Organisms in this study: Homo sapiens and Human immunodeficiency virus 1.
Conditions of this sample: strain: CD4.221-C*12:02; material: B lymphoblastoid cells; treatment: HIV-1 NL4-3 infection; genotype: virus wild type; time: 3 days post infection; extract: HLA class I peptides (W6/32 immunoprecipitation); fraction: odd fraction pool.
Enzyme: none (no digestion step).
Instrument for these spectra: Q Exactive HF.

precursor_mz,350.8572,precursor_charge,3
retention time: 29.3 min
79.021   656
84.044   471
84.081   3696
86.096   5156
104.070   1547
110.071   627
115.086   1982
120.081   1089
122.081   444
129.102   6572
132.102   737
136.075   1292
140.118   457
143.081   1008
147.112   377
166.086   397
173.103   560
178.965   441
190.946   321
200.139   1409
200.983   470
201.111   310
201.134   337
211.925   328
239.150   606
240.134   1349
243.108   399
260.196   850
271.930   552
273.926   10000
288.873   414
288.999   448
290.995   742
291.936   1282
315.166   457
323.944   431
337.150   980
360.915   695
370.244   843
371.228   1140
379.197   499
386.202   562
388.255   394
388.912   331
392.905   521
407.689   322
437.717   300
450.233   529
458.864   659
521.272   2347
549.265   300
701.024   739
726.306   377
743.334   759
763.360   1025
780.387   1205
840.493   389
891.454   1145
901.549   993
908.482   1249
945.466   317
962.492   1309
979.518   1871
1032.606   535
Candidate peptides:
- AAKDYNQKL (confidence 99%)
Precursor error: -0.7 ppm; Intensity explained: 41%; Bond coverage: 8 of 8; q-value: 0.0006; Protein's organism: Homo sapiens; Observed mass: 1049.550 Da
Assigned peaks: 132.102 is y1 | 260.196 is y2 | 388.255 is y3 | 780.387 is y6 | 908.482 is y7 | 979.518 is y8 | 143.081 is b2 | 386.202 is b4 | 549.265 is b5 | 370.244 is y3-H2O | 371.228 is y3-NH3 | 763.360 is y6-NH3 | 891.454 is y7-NH3 | 962.492 is y8-NH3 | 115.086 is a2 | 521.272 is a5 | 315.166 is int(AKD) | 84.044 is immonium Q-NH3 | 84.081 is immonium K-NH3 | 86.096 is immonium L/I | 136.075 is immonium Y